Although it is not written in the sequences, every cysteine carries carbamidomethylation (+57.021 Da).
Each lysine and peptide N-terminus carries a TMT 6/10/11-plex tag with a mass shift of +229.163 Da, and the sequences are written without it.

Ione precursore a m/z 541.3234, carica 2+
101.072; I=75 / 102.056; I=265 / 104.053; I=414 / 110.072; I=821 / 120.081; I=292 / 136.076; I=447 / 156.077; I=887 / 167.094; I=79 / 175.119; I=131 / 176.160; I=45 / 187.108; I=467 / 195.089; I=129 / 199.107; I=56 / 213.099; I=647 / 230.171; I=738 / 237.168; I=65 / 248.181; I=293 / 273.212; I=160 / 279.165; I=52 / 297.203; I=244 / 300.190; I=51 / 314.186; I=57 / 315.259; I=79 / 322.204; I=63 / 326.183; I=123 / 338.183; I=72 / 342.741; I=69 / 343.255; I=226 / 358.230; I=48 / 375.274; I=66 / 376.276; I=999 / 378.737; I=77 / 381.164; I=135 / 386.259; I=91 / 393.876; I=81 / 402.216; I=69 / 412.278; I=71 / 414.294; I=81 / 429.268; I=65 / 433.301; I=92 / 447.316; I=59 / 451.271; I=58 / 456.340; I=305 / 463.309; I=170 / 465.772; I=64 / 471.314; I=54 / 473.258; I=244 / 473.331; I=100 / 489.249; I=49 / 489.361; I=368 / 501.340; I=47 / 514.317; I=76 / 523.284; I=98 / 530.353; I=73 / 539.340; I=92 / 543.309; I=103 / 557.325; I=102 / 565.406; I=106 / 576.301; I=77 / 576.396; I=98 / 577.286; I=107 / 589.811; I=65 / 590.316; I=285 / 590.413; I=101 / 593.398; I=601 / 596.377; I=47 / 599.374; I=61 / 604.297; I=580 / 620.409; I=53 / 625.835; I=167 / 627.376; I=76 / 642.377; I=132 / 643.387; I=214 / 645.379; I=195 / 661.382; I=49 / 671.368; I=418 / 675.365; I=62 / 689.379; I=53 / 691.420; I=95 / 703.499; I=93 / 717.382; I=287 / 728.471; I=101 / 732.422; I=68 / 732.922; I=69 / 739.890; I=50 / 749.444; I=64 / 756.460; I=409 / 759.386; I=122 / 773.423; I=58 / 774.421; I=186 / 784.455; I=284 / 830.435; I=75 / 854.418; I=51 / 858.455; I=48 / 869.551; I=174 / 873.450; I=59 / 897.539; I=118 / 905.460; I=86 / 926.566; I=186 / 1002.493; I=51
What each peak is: 156.08 = y1+ +H | 213.10 = y2+ +G | 326.18 = y3+ +L | 489.25 = y4+ +Y | 343.26 = b1+ +L | 456.34 = b2+ +L | 593.40 = b3+ +H | 756.46 = b4+ +Y | 378.74 = b4++ | 869.55 = b5+ +L | 926.57 = b6+ +G | 195.09 = y2-H2O+ | 315.26 = a1+ | 565.41 = a3+ | 728.47 = a4+ | 110.07 = Imm-H | 136.08 = Imm-Y | 230.17 = intact tag
Match: LLHYLGH
Assignment confidence: confident, 98%
Modified residues: only the fixed ones
Molecular formula: C49[13C]4H81N12[15N]O11
Theoretical neutral mass: 1080.6283 Da
Precursor error: +3.6 ppm
Cleavages seen: 6 of 6
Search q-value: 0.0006
Source protein: Pyruvate carboxylase, mitochondrial (Pc, P52873)
Species: Rattus norvegicus
Observed mass: 1080.632 Da
Order taken from the database: none

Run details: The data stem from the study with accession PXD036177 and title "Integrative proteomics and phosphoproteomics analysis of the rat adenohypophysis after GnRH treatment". Source organism: Rattus norvegicus. The protease here was trypsin. Acquired on Q Exactive HF with HCD.